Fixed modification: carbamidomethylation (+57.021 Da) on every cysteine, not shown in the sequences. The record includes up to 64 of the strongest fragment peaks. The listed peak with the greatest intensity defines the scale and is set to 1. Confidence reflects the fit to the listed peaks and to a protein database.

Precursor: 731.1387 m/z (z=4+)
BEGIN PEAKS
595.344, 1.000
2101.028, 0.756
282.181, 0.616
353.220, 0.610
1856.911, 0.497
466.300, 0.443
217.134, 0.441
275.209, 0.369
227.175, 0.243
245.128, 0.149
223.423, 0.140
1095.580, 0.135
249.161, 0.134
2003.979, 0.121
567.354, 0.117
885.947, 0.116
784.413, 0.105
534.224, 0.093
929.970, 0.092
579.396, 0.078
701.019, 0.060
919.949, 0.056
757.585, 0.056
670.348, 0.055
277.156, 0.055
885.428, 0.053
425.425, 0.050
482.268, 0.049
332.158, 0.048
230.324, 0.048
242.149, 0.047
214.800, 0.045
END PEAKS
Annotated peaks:
227.175: b(2)
275.209: y(2)
282.181: internal LPA
332.158: internal PFS
353.220: internal PAIA
466.300: internal PAIAL
534.224: internal PFSSD
595.344: internal PAIALE
701.019: y(18)+++
784.413: y(13)++
919.949: y(16)-H2O++
1095.580: y(9)
1856.911: y(16)
2003.979: y(17)
2101.028: y(18)
Possible sequences:
- LLPAIALEPFSSDVEMLTNKYQADKK	0.90
Monoisotopic mass: 2920.5256 Da | Intensity explained: 75% | Backbone bonds with an ion: 7 of 25 | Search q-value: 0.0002 | Protein match: Putative CRISPR-associated protein Cas7 (cas7-2, A0A060HTS9) | Position in protein: 120-145 | Stretches of unproven order: P3-E8, S11-D13, V14-L17, T18-D24

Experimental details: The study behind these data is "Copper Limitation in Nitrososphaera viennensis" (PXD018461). Biological source: Nitrososphaera viennensis EN76. Experimental condition: strain: EN76; material: cells; treatment: copper limitation (TETA chelator); time: 13 days; extract: TRIzol protein extract. Enzymatic digestion was performed using trypsin. Acquisition was done on Q Exactive Plus. Charge deconvolution was applied to those fragments whose charge was readable.